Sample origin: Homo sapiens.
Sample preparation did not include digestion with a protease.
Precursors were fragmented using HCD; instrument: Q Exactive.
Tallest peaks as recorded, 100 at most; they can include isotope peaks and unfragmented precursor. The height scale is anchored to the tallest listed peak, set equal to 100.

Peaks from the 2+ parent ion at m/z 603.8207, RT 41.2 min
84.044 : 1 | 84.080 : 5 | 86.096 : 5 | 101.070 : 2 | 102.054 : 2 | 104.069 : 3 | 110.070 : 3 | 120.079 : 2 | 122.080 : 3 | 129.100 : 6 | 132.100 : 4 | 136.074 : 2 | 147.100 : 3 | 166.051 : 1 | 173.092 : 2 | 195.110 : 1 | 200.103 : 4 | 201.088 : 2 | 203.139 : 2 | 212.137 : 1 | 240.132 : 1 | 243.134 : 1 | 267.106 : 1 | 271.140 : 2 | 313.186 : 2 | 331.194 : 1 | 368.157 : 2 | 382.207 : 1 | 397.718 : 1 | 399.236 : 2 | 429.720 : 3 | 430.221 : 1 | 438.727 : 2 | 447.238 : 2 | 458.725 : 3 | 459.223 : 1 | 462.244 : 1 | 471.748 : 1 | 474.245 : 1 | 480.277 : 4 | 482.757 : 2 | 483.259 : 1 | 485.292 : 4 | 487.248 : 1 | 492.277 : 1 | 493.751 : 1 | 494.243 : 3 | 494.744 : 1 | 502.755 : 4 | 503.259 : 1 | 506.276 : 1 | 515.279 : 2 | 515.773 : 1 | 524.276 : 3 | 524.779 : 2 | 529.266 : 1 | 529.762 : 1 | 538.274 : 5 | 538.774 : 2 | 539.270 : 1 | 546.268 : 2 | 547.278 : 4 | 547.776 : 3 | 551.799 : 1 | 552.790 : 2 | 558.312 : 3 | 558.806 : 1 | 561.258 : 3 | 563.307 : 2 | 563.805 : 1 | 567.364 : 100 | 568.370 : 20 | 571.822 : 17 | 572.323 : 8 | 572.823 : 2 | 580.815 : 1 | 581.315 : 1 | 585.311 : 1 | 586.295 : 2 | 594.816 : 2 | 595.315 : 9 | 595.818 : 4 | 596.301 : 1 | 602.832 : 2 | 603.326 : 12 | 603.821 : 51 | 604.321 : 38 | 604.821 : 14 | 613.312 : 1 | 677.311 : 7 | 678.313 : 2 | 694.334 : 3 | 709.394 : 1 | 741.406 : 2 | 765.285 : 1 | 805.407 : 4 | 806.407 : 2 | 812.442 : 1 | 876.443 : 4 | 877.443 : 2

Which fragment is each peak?
132.10 [y1 +L]; 203.14 [y2 +A]; 331.19 [y3 +Q]; 546.27 [b4]; 677.31 [b5 +M]; 805.41 [b6 +K]; 876.44 [b7 +A]; 438.73 [b7²⁺]; 502.76 [b8²⁺ +Q]; 538.27 [b9²⁺ +A]; 313.19 [y3-H2O]; 613.31 [b5-CH4SO]; 741.41 [b6-CH4SO]; 812.44 [b7-CH4SO]; 429.72 [b7-H2O²⁺]; 493.75 [b8-H2O²⁺]; 494.24 [b8-NH3²⁺]; 529.27 [b9-H2O²⁺]; 529.76 [b9-NH3²⁺]; 571.82 [precursor-CH4SO²⁺]; 594.82 [precursor-H2O²⁺]; 603.82 [precursor²⁺]; 271.14 [int(AQA)]; 399.24 [int(ERI)]; 84.04 [imm(E-H2O)]; 84.08 [imm(K-NH3)]; 86.10 [imm(L/I)]; 101.07 [imm(Q)]; 102.05 [imm(E)]; 430.22 [b7-H2O²⁺ isotope]; 494.74 [b8-NH3²⁺ isotope]; 503.26 [b8²⁺ isotope]; 538.77 [b9²⁺ isotope]; 539.27 [b9²⁺ 2nd isotope]; 572.32 [precursor-CH4SO²⁺ isotope]; 572.82 [precursor-CH4SO²⁺ 2nd isotope]; 604.32 [precursor²⁺ isotope]; 604.82 [precursor²⁺ 2nd isotope]; 678.31 [b5 isotope]; 806.41 [b6 isotope]; 877.44 [b7 isotope]

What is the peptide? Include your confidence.
M(+15.99)ERIMKAQAL
Match probability: 0.90
Could also be: MERIM(+15.99)KAQAL (confidence 0.10)
Too few site-determining ions to place the modification firmly.